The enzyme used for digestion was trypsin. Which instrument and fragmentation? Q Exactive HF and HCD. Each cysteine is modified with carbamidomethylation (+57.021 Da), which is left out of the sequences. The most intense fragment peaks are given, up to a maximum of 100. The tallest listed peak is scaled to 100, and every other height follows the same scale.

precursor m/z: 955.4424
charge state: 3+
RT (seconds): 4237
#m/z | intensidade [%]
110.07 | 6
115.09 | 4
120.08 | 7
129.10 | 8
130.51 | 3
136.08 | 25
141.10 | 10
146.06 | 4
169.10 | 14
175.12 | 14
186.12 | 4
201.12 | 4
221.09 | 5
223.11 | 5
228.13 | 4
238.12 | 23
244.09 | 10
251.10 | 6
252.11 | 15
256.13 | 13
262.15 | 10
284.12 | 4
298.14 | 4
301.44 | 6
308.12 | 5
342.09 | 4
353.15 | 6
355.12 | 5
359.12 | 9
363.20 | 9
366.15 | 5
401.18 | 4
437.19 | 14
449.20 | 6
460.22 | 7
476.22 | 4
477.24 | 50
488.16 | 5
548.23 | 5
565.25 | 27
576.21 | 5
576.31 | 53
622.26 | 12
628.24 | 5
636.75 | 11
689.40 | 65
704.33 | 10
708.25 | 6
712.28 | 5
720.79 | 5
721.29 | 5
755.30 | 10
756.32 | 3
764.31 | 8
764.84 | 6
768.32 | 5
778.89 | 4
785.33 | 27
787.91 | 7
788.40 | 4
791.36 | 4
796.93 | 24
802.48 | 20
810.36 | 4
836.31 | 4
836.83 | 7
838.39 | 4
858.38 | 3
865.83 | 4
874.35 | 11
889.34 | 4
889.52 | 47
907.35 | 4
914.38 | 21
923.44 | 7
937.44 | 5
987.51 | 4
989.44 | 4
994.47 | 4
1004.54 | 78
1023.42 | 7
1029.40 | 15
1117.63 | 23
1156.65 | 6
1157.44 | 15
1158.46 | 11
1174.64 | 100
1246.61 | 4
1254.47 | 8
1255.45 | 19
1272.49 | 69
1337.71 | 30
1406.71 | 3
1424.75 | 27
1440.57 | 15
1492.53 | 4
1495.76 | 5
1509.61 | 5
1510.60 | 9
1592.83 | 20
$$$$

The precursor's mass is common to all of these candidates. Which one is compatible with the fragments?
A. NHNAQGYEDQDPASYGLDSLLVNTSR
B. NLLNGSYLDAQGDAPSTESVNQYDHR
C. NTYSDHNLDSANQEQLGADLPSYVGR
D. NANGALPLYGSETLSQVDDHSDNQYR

(A)

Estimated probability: 99%
Peak assignments: imm H (110.07), imm Y (136.08), int. PA-CO (141.10), int. PA (169.10), y1 (175.12), int. SL (201.12), int. GY (221.09), int. SY-CO (223.11), int. PAS-H2O (238.12), int. DQ (244.09), int. SY (251.10), b2 (252.11), int. PAS (256.13), y2 (262.15), int. DPA (284.12), int. SYG (308.12), int. DQD (359.12), y3 (363.20), b3 (366.15), b4 (437.19), int. YGLD (449.20), y4-NH3 (460.22), int. PASYG (476.22), y4 (477.24), int. EDQD (488.16), b5-NH3 (548.23), b5 (565.25), y5 (576.31), b6 (622.26), b11-NH3(2+) (628.24), b11(2+) (636.75), y6 (689.40), b13-NH3(2+) (712.28), b13(2+) (720.79), b13(2+) iso1 (721.29), b14-H2O(2+) (755.30), b14(2+) (764.31), b7-NH3 (768.32), b7 (785.33), y15-H2O(2+) (787.91), y15-NH3(2+) (788.40), y15(2+) (796.93), y7 (802.48), b15-H2O(2+) (836.83), b16-NH3(2+) (865.83), b16(2+) (874.35), y8 (889.52), b8 (914.38), y9-NH3 (987.51), y9 (1004.54), b19-NH3(2+) (1023.42), b9 (1029.40), y10 (1117.63), y11-H2O (1156.65), y11 (1174.64), b11-H2O (1254.47), b11 (1272.49), y12 (1337.71), y13 (1424.75), b13 (1440.57), y14 (1495.76), b14-H2O (1509.61), b14-NH3 (1510.60), y15 (1592.83)